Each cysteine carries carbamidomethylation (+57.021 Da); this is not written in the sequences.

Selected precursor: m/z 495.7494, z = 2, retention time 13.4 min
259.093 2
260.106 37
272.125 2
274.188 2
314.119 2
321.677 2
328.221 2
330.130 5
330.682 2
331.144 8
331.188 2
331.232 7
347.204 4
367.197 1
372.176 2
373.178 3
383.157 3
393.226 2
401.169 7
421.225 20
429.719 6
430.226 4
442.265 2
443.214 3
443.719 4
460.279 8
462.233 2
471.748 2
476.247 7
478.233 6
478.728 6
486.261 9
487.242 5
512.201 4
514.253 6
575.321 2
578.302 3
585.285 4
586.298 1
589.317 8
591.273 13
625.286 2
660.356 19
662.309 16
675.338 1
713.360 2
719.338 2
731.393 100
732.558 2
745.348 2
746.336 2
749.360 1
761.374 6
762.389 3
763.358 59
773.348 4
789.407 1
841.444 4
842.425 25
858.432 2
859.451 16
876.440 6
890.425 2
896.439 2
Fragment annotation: 331.23: y3 +LAK | 460.28: y4 +E | 589.32: y5 +E | 660.36: y6 +A | 330.68: y6²⁺ | 731.39: y7 +A | 859.45: y8 +Q | 430.23: y8²⁺ | 260.11: b2 +MQ | 331.14: b3 +A | 773.35: b7 | 442.27: y4-H2O | 321.68: y6-H2O²⁺ | 841.44: y8-H2O | 842.43: y8-NH3 | 421.23: y8-H2O²⁺ | 314.12: b3-NH3 | 259.09: int(EE) | 272.13: int(AAE) | 330.13: int(AEE) | 372.18: int(EEL) | 401.17: int(AAEE) | 443.21: int(AEEL)
Putative IDs:
- MQAAEELAK (confidence 99%)
Molecular formula: C41H71N11O15S
Theoretical neutral mass: 989.4852 Da
Source protein: Pyruvate dehydrogenase complex, E1 component, pyruvate dehydrogenase, beta subunit (pdhB, Q1D8Y7)
Location: 217-225
Neutral mass: 989.484 Da
Peptide ends: one end was not made by the enzyme

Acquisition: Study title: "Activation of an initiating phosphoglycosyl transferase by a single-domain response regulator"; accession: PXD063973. Sample source (organism): Myxococcus xanthus DK 1622. Proteolytic enzyme: trypsin. Peptides were fragmented with HCD and the spectra were recorded on Orbitrap Exploris 480.